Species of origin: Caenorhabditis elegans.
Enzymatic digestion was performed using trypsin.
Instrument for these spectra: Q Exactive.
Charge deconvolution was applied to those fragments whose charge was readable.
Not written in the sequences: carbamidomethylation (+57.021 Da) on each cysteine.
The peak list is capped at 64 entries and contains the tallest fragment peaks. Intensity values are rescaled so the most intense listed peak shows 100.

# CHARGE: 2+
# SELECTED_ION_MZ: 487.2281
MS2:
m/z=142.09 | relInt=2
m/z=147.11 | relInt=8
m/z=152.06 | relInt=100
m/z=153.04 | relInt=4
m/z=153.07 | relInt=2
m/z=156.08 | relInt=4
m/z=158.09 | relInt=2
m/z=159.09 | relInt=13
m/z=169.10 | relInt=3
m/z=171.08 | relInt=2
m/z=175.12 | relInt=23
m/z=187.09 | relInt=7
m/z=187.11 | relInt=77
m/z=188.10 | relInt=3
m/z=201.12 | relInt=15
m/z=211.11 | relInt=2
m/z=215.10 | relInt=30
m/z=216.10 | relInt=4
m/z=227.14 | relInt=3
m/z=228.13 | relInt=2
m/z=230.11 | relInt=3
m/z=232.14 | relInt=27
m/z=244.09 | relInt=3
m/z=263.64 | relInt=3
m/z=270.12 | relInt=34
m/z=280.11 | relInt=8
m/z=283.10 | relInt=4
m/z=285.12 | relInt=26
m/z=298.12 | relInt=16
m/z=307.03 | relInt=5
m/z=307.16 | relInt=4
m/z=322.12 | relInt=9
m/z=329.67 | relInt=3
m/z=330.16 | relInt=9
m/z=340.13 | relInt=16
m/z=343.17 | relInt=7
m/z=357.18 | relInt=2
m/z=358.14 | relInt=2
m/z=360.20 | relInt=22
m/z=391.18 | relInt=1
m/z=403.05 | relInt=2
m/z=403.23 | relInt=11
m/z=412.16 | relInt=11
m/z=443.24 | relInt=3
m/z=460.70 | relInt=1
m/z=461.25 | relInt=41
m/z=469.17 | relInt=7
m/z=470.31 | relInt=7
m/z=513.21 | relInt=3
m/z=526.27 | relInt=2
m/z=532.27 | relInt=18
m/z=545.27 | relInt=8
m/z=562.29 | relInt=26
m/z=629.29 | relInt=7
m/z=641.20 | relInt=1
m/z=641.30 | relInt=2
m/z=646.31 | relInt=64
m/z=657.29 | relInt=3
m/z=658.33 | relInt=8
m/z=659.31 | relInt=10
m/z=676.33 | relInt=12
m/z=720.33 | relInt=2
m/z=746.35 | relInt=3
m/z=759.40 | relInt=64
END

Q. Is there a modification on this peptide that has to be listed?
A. Yes: cyclisation to pyroglutamate on the N-terminus.

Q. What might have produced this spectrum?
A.
#1 (pyro)-QWNTTQGR (0.99)

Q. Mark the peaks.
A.
y1 175.12
y2 232.14
y3 360.20
y4 461.25
y5 562.29
y6 676.33
b2 298.12
b3 412.16
b4 513.21
y1-NH3 158.09
y3-NH3 343.17
y4-H2O 443.24
y5-NH3 545.27
y6-H2O 658.33
y6-NH3 659.31
y6-H2O^2+ 329.67
y6-NH3^2+ 330.16
b2-H2O 280.11
a2 270.12
imm(W) 159.09

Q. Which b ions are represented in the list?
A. b2, b3 and b4.

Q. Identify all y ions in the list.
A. y1, y2, y3, y4, y5 and y6.

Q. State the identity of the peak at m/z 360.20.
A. m/z 360.20, ion y3, the last 3 residues (QGR), charge 1+.